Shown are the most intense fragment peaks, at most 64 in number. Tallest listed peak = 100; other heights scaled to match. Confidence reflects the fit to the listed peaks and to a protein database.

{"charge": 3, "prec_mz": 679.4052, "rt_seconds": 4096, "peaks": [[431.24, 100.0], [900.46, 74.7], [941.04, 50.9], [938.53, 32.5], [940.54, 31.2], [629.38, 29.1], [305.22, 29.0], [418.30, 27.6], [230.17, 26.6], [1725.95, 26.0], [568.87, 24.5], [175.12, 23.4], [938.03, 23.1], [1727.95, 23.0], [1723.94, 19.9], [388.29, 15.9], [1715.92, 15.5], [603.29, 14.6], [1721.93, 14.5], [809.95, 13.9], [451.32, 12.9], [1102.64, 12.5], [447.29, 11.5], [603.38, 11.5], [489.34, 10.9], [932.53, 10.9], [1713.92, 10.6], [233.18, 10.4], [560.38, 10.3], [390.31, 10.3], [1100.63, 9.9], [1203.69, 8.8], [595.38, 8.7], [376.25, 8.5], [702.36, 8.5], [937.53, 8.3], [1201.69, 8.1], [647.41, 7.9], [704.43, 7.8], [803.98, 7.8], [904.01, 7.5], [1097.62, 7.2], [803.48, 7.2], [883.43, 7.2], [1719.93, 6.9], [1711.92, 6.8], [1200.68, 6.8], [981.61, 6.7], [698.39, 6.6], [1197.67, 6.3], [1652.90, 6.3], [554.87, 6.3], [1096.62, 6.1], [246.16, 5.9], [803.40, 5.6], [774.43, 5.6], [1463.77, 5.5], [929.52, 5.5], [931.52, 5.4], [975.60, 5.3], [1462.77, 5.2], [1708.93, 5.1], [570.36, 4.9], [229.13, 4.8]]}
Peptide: (+304.21)-LANTK(+304.21)PTVGDGQAR
Confidence in the match: probable, 90%
Elemental formula: C75[13C]14H152N22[15N]4O27
Cleavages seen: 11 of 13
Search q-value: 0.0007
Taxon: Mus musculus
Observed mass: 2035.194 Da
Order not shown by the fragments: G9-D10, G11-Q12
Labelled peaks:
y1: 175.12
y2-NH3: 229.13
y2: 246.16
whole tag: 305.22
a1: 390.31
b1: 418.30
y4: 431.24
b2: 489.34
b5^2+: 568.87
y6: 603.29
b3: 603.38
y7: 702.36
b4: 704.43
y12^2+: 774.43
y8: 803.40
b10^2+: 803.48
b10^2+ M+1: 803.98
y13^2+: 809.95
y9-NH3: 883.43
y9: 900.46

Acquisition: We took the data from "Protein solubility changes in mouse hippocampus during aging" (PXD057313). The sample was prepared from Mus musculus. Sample details: run type: fraction series; material: hippocampus; fraction: 8. Proteolysis was carried out with trypsin. Instrument: Orbitrap Exploris 480, HCD.